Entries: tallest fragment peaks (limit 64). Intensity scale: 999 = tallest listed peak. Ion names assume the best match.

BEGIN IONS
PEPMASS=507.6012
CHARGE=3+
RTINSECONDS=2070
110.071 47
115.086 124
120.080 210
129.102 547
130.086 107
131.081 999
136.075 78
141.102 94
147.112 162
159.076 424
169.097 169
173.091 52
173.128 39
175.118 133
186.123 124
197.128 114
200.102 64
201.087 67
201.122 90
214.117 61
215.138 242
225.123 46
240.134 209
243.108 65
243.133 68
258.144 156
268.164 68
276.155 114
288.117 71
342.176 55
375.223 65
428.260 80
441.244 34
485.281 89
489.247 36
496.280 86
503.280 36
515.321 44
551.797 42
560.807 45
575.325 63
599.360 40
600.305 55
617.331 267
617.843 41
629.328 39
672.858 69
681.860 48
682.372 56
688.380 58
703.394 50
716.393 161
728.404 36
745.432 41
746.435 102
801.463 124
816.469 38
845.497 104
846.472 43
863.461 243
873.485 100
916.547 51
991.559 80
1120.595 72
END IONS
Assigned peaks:
mz,ion
147.11,y1 +K
276.16,y2 +E
375.22,y3 +V
503.28,y4 +Q
716.39,y6 +VN
863.46,y7 +F
991.56,y8 +K
496.28,y8^2
1120.60,y9 +E
560.81,y9^2
681.86,y11^2 +EI
159.08,b2 +SA
288.12,b3 +E
129.10,y1-H2O
130.09,y1-NH3
258.14,y2-H2O
551.80,y9-H2O^2
672.86,y11-H2O^2
131.08,a2
173.09,int AE-CO
186.12,int VN-CO
201.09,int AE
214.12,int VN
215.14,int EI-CO
225.12,int EI-H2O
243.11,int NQ
243.13,int EI
342.18,int VNQ
441.24,int VNQV
489.25,int FVNQ
120.08,Imm-F
Ranked matches:
1. SAEIEKFVNQVEK 99%
Modified residues: none
Chemical formula: C67H109N17O23
Mass error: -4.2 ppm
Bonds covered: 10 of 12
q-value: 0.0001
Precursor neutral mass: 1519.782 Da

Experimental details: Digestion: trypsin. Note that the data were acquired on Orbitrap Exploris 480 with HCD fragmentation.